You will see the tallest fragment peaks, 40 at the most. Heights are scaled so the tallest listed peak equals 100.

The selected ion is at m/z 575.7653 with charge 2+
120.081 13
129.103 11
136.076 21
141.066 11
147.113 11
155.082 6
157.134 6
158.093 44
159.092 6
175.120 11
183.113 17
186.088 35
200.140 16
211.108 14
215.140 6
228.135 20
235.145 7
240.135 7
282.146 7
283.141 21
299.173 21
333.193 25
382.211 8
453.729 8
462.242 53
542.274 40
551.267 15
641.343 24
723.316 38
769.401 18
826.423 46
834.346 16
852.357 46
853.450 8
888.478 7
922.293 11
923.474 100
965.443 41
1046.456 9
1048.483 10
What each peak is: y1 at 147.113 | y2 at 333.193 | y4 at 551.267 | y6 at 723.316 | y7 at 852.357 | y8 at 965.443 | b2 at 186.088 | b3 at 299.173 | y1-H2O at 129.103 | y7-H2O at 834.346 | b3-NH3 at 282.146 | a2 at 158.093 | imm. W at 159.092
Proposed sequence: NALEGDSMWK
Match confidence: 99%
Calculated mass: 1149.5125 Da
Explained intensity: 38%
Bonds covered: 6 of 9
Observed mass: 1149.516 Da
Stretches of unproven order: N1-A2, G5-D6, S7-M8
Looks chimeric with: LNPGQVGFYR, 2+, precursor 575.81. Ions: y1 at 175.120 | b2 at 228.135 | b4 at 382.211 | y4 at 542.274 | y5 at 641.343 | y6 at 769.401 | y7 at 826.423 | y8 at 923.474

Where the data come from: Conditions of this sample: organism: Pseudodiploria strigosa; material: coral nubbin (tissue with skeleton). Proteolysis: trypsin. The experiment used Orbitrap Fusion Lumos as its mass spectrometer.